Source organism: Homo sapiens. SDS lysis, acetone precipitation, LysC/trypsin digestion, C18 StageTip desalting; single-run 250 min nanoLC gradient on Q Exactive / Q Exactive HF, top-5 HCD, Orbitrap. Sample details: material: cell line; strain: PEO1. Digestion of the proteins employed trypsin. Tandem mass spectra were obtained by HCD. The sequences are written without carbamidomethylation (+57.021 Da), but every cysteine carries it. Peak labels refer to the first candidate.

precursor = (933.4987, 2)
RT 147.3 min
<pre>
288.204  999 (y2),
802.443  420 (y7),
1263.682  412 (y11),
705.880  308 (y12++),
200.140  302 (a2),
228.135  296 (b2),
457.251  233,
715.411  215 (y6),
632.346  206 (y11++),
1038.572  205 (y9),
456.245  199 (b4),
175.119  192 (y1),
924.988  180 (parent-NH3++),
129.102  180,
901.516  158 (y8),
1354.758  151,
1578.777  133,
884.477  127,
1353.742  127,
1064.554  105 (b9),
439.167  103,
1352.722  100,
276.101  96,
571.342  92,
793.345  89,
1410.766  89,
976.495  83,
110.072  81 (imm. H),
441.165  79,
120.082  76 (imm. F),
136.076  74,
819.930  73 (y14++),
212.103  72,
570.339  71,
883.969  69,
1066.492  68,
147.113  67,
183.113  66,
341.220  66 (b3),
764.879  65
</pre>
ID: NILDFPQHVSPSKDIR
Match probability: 0.99
Cleavages seen: 10 of 15 | Protein match: Thimet oligopeptidase (THOP1, P52888) | Location: 80-95 | Species: Homo sapiens | Residues whose order the peaks leave open: N1-I2, P6-Q7, P11-D14